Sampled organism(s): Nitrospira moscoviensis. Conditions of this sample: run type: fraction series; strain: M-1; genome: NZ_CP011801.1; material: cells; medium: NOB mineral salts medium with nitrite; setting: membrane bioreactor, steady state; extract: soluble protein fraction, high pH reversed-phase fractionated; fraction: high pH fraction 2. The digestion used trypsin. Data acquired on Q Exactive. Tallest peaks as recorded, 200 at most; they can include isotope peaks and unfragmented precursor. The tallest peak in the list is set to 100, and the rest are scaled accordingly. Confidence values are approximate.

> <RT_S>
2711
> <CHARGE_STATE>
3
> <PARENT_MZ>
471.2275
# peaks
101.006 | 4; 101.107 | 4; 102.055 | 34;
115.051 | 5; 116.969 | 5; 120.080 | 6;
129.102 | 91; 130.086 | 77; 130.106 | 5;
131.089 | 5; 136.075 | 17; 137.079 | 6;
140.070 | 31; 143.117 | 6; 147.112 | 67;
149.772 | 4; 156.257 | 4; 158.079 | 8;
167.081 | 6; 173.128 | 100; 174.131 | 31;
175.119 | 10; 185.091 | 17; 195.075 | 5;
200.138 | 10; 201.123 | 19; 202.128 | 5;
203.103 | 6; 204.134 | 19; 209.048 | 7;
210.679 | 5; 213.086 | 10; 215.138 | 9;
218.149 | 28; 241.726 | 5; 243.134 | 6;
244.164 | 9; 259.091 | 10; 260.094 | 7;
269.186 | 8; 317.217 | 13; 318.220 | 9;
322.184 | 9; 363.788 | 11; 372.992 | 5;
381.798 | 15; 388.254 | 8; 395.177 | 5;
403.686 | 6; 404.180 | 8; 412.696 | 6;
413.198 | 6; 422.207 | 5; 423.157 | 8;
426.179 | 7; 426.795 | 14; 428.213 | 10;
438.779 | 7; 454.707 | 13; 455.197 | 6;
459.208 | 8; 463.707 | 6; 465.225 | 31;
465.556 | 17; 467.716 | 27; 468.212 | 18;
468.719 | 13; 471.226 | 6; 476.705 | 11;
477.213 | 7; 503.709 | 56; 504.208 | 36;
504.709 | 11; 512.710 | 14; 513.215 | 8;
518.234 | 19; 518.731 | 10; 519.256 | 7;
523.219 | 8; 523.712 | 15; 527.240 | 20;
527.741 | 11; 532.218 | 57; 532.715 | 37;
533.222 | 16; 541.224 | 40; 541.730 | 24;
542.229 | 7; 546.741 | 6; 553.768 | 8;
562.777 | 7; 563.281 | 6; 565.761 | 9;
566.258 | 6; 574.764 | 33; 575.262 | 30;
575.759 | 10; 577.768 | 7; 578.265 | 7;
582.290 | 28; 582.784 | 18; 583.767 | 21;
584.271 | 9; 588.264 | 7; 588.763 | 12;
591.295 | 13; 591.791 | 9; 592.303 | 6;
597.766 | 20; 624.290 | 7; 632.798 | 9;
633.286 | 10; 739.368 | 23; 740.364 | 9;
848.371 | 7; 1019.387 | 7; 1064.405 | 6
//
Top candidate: ETGSVIQVGDGIAK plus a calcium ion in place of two protons (+37.947 Da), site not determined
Estimated confidence: low, 40%
Close rivals: anything else [low, 60%]
Fragment assignments:
129.102 → y1-18
130.086 → y1-17
147.112 → y1
541.224 → y5
102.055 → a1
465.225 → prec-18^3
582.290 → y12-18^2
218.149 → y2
201.123 → y2-17
582.784 → y12-17^2
465.556 → prec-18^3 isotope
591.295 → y12^2
428.213 → y13^3
213.086 → b2-18
200.138 → y2-18
388.254 → y4
523.219 → y5-18
553.768 → y11-18^2
404.180 → y8-18^2
519.256 → y10^2
562.777 → y11^2
542.229 → y5 isotope
471.226 → prec^3
203.103 → a2
1064.405 → b11-17
563.281 → y11^2 isotope
131.089 → y1-17 isotope
130.106 → y1-18 isotope
202.128 → y2-17 isotope
101.107 → imm K